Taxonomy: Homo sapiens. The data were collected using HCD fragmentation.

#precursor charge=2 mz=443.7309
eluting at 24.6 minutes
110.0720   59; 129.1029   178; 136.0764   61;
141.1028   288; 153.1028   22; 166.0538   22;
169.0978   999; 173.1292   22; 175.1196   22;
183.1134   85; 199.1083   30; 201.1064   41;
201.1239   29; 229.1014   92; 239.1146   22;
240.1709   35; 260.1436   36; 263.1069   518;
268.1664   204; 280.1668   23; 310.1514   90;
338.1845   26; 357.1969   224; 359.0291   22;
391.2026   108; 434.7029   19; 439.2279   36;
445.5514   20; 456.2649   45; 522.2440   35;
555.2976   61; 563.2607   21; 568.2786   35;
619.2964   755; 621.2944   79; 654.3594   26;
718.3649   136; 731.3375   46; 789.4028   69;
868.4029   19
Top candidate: PAVPMKPM[+15.9949]
Confidence: 99%
Not ruled out: none in contention
Molecular formula: C39H67N9O10S2 | Monoisotopic mass: 885.4452 Da | Share of listed intensity explained: 81% | Bond coverage: 7 of 7 | Protein's organism: Homo sapiens | Measured neutral mass: 885.447 Da | Residues whose order the peaks leave open: none
Ions assigned: a_2 141.1028, y_1 166.0538, b_2 169.0978, y_2-CH4SO 199.1083, internal-PM-CO 201.1064, internal-PM 229.1014, a_3 240.1709, internal-MK 260.1436, y_2 263.1069, b_3 268.1664, y_5²⁺ 310.1514, internal-PMK 357.1969, y_3 391.2026, internal-VPMK 456.2649, y_4 522.2440, y_5-CH4SO 555.2976, y_5 619.2964, y_6 718.3649, y_7 789.4028